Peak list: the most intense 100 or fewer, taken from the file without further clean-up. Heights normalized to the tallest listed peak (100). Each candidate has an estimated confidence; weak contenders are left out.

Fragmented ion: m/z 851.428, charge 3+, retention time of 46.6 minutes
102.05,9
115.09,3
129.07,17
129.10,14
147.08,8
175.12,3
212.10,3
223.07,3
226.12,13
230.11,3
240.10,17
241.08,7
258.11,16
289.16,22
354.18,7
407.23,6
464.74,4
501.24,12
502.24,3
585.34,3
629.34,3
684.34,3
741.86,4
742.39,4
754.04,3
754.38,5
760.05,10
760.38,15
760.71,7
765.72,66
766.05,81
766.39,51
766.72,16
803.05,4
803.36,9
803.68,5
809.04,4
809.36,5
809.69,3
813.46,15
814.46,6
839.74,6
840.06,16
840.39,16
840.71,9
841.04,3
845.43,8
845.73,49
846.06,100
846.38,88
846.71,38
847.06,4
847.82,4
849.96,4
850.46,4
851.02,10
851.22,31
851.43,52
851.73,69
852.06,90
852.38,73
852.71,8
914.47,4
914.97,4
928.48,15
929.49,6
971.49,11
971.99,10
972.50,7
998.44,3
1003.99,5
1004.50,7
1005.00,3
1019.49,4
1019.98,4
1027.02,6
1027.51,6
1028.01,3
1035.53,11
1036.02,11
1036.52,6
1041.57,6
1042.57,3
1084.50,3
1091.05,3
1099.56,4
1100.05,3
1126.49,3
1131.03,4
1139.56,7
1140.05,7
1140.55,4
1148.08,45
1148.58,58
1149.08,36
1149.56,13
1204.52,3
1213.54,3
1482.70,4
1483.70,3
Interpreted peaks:
175.12 y1 +R
289.16 y2 +N
501.24 y4 +PD
629.34 y5 +K
813.46 y7 +AL
407.23 y7++
928.48 y8 +N(deam)
464.74 y8++
1041.57 y9 +L
585.34 y10++ +K
914.47 y15++
971.49 y16++ +N
1035.53 y17++ +Q
1099.56 y18++ +Q
1148.08 y19++ +P
765.72 y19+++
258.11 b2 +EQ
1027.02 y17-NH3++
1091.05 y18-NH3++
1139.56 y19-NH3++
240.10 b2-H2O
241.08 b2-NH3
102.05 a1
230.11 a2
845.43 p-H2O+++
851.43 p+++
354.18 internal-QPQ
502.24 y4 isotope
766.05 y19+++ isotope
766.39 y19+++ 2nd isotope
766.72 y19+++ 3rd isotope
814.46 y7 isotope
914.97 y15++ isotope
929.49 y8 isotope
971.99 y16++ isotope
972.50 y16++ 2nd isotope
1036.02 y17++ isotope
1036.52 y17++ 2nd isotope
1042.57 y9 isotope
1148.58 y19++ isotope
1149.08 y19++ 2nd isotope
Potential peptides: {"EQPQQNEC(cam)QIQKLN(deam)ALKPDNR": "90%"}
Formula: C105H174N34O38S; Monoisotopic mass: 2551.2449 Da; Neutral mass: 2551.262 Da; Order not shown by the fragments: E1-Q2, E7-Q11, A15-L16, P18-D19

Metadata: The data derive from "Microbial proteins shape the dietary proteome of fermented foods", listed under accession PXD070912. The sample: material: tempeh; extract: SDS lysate, S-Trap tryptic peptides. Peptides were produced with trypsin as the protease. The instrument was Orbitrap Exploris 480, and the fragmentation method was HCD.